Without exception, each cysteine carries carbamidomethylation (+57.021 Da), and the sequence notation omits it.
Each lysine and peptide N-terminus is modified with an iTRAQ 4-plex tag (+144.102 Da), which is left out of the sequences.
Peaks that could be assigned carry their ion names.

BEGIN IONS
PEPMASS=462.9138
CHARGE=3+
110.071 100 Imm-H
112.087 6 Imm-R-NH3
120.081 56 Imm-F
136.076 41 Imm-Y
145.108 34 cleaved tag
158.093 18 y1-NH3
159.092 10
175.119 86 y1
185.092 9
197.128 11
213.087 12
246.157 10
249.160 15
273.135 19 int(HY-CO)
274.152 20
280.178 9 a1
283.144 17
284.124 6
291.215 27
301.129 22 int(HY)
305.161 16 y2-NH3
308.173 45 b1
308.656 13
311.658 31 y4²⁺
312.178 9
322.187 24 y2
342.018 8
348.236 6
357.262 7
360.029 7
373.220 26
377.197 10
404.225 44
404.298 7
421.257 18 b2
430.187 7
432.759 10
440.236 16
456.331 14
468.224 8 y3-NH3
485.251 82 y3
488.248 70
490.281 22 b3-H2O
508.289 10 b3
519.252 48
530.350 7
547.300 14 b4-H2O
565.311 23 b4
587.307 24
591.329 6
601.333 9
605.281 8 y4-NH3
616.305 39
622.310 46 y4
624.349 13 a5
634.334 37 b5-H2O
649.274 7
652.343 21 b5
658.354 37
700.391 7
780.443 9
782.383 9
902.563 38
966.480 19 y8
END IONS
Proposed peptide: YISGSIHYFR (prob. 0.99)
Formula: C63[13C]3H95N16[15N]O16
Precursor error: -1.3 ppm
Precursor neutral mass: 1385.720 Da
Order taken from the database: none

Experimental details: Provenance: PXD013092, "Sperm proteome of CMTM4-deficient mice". The biological material was derived from Mus musculus. The sample: material: sperm; itraq mix: Cmtm4 knockout and wild type. Proteolytic enzyme: trypsin. Instrument of acquisition: Q Exactive.